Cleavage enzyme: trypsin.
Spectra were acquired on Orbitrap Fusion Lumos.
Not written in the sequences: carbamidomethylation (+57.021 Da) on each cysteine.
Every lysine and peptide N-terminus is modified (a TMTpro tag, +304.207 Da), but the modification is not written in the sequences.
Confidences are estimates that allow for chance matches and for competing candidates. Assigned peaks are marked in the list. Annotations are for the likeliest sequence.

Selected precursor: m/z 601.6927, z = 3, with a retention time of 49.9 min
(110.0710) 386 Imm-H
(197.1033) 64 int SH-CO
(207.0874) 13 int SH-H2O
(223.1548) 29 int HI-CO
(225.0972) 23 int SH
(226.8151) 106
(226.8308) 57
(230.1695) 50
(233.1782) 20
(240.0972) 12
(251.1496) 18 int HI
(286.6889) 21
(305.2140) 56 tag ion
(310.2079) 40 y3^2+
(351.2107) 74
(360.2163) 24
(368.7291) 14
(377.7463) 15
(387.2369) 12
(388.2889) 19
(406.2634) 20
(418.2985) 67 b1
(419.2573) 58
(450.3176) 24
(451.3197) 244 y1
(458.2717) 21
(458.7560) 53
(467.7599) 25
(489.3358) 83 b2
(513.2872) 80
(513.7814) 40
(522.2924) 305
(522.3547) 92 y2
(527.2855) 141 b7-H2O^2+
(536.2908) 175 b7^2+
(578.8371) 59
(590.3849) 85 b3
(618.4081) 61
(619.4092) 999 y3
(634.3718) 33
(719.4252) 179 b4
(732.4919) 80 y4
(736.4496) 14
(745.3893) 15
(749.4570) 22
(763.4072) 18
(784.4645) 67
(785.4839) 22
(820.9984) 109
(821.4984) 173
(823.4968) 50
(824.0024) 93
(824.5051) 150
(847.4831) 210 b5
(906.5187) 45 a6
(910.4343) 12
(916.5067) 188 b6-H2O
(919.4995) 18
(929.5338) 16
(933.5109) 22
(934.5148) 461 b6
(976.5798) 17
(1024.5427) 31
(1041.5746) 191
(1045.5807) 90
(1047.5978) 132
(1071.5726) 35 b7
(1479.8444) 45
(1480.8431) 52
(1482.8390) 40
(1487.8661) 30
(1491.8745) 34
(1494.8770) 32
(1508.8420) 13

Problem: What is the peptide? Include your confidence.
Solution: LATQ[+0.9840]QSHIPAK
Estimated probability: 99%

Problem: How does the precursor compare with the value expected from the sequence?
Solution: m/z (calc) = 601.6922; error = +0.9 ppm.